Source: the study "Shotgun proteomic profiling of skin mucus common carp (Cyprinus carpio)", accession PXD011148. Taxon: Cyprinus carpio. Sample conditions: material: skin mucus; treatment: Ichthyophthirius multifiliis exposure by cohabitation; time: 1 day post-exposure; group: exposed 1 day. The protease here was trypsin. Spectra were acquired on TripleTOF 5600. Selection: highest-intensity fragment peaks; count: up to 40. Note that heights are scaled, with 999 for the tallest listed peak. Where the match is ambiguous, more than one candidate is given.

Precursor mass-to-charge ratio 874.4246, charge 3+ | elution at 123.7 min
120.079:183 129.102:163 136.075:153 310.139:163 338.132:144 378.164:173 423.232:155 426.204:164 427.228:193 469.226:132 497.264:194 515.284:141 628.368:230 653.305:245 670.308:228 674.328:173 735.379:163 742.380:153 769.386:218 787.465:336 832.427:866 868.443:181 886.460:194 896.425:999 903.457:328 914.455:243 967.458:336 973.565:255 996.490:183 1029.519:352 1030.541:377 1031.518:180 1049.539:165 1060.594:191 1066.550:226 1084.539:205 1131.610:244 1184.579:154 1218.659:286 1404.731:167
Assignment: VSMENILVYYVDEVAPTFTM(ox)QR
Confidence: probable, 90%
Formula: C117H181N27O37S2
Precursor mass error: -1.3 ppm
Intensity explained: 44%
Neutral mass: 2620.252 Da
Residues the ladder does not order: V1-I6, L7-V8, Y10-E13, P16-R22
Fragment matches:
120.079 183 immonium F
129.102 163 ?
136.075 153 immonium Y
310.139 163 ?
338.132 144 ?
378.164 173 YVD internal
423.232 155 ?
426.204 164 VYY internal
427.228 193 ?
469.226 132 ?
497.264 194 ?
515.284 141 ?
628.368 230 ?
653.305 245 ?
670.308 228 ?
674.328 173 b6
735.379 163 y6-CH4SO
742.380 153 ?
769.386 218 b7-H2O
787.465 336 ?
832.427 866 y7-CH4SO
868.443 181 b8-H2O
886.460 194 b8
896.425 999 y7
903.457 328 ?
914.455 243 ?
967.458 336 y8
973.565 255 ?
996.490 183 ?
1029.519 352 ?
1030.541 377 ?
1031.518 180 b9-H2O
1049.539 165 b9
1060.594 191 ?
1066.550 226 y9
1084.539 205 ?
1131.610 244 ?
1184.579 154 ?
1218.659 286 ?
1404.731 167 ?